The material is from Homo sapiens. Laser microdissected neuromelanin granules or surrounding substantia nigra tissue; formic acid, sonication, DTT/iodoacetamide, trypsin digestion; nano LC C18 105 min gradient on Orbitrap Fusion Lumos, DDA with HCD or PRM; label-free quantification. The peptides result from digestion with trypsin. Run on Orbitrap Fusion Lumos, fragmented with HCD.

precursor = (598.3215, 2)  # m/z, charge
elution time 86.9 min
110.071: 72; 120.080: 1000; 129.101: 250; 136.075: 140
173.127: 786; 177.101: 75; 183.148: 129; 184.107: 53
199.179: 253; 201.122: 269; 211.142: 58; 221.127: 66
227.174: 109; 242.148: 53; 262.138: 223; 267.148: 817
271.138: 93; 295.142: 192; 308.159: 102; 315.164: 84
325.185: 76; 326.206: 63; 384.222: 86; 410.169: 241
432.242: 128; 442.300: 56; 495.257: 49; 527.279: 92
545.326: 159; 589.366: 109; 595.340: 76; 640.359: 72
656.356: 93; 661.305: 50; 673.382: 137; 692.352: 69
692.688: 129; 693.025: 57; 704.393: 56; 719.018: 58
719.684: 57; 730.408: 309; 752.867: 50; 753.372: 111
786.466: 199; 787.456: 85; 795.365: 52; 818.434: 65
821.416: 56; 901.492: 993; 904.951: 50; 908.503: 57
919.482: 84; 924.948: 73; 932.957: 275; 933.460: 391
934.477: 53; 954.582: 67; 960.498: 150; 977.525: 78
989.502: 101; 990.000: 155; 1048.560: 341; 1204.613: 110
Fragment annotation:
mz,ion
120.08,immonium F
242.15,IQ internal
262.14,y2
267.15,a2
295.14,b2
410.17,b3
432.24,y4
545.33,y5
656.36,y6-NH3
673.38,y6
786.47,y7
821.42,b7
901.49,y8
1048.56,y9
Proposed sequence: FFDIQLGIKD
Certainty: 0.99
Modifications: none; Chemical formula: C57H86N12O16; Intensity explained: 44%; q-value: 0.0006; From protein: Mammalian ependymin-related protein 1 (EPDR1, Q9UM22); Taxon: Homo sapiens